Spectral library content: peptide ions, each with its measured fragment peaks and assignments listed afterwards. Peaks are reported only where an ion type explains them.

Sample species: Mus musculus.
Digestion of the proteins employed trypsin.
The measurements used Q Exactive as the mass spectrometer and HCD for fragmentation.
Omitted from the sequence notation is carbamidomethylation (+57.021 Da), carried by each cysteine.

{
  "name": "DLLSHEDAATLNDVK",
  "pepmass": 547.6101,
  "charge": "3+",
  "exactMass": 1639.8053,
  "data": [[129.102, 12, "y1-H2O"], [130.086, 12, "y1-NH3"], [147.113, 20, "y1"], [201.123, 100, "a2"], [229.118, 19, "b2"], [246.181, 21, "y2"], [361.211, 8, "y3"], [444.207, 7, "TLND internal"], [475.249, 16, "y4"], [588.334, 10, "y5"], [689.383, 17, "y6"], [697.846, 14, "y13-H2O++"], [706.854, 14, "y13++"], [853.403, 10, "a8"], [881.402, 8, "b8"], [946.487, 8, "y9"]]
}
Confidence: very high, 99%

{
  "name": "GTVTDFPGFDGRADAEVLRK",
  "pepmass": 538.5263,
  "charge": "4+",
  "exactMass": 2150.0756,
  "data": [[155.081, 4, "PG internal"], [159.076, 9, "b2"], [173.128, 13, "TV-CO internal"], [183.113, 4, "TV-H2O internal"], [189.087, 5, "TD-CO internal"], [201.123, 16, "TV internal"], [217.081, 18, "TD internal"], [240.134, 17, "b3-H2O"], [298.139, 5, "VTD-H2O internal"], [316.150, 7, "VTD internal"], [341.182, 7, "b4-H2O"], [364.151, 5, "TDF internal"], [416.296, 4, "y3"], [417.176, 4, "DFPG internal"], [510.938, 64, "y14+++"], [557.820, 23, "y10++"], [559.961, 14, "y15+++"], [560.296, 16, "y15+++ M+1"], [603.270, 4, "b6-H2O"], [615.326, 11, "y11++"], [688.868, 13, "y12++"], [715.448, 9, "y6"], [717.377, 49, "y13++"], [756.903, 5, "y14-H2O++"], [757.399, 7, "y14-NH3++"], [765.903, 100, "y14++"], [839.440, 16, "y15++"], [896.957, 8, "y16++"]]
}
Confidence: very high, 99%